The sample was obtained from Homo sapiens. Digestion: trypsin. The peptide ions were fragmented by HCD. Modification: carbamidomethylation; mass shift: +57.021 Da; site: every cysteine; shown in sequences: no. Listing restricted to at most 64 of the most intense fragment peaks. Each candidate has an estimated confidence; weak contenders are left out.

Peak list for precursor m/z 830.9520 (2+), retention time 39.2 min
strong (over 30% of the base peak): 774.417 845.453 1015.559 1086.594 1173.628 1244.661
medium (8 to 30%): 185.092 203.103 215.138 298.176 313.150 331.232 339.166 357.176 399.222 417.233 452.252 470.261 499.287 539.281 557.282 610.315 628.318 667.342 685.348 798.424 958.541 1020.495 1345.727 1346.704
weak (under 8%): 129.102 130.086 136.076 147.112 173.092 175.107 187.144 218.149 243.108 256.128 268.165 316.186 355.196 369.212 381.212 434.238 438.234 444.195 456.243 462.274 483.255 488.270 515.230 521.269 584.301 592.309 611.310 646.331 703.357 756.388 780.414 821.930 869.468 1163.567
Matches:
1) TTLTASAGIAPNTMLAK (99%)
Chemical formula: C71H125N19O24S
Calculated mass: 1659.8866 Da
Mass error: +1.7 ppm
Explained intensity: 69%
Protein: DNA polymerase kappa (POLK, Q9UBT6)
Residues: 305-321
Ions assigned:
129.102,y1-H2O
130.086,y1-NH3
147.112,y1
173.092,TA internal
175.107,a2
185.092,b2-H2O
187.144,TL-CO internal
203.103,b2
215.138,TL internal
218.149,y2
298.176,b3-H2O
313.150,PNT internal
316.186,b3
331.232,y3
399.222,b4-H2O
417.233,b4
462.274,y4
470.261,b5-H2O
488.270,b5
685.348,b8-H2O
703.357,b8
774.417,y7
845.453,y8
869.468,b10-H2O
958.541,y9
1015.559,y10
1086.594,y11
1173.628,y12
1244.661,y13